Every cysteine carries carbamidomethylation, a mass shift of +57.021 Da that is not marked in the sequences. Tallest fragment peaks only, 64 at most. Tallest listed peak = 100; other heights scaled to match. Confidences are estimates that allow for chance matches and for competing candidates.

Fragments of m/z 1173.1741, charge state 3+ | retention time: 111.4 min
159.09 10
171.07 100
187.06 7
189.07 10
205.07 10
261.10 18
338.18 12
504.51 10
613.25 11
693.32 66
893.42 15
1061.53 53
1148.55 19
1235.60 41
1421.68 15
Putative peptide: DETDGLVAEIDCYDPSTNTWSSPASLPEEYR (weak)
Measured neutral mass: 3516.500 Da
Ion assignments:
338.18,y2
693.32,y5
1061.53,y9
1148.55,y10
1235.60,y11
1421.68,y12
613.25,b6-H2O
159.09,imm. W

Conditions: Enzyme: trypsin. The mass spectrometer was Q Exactive.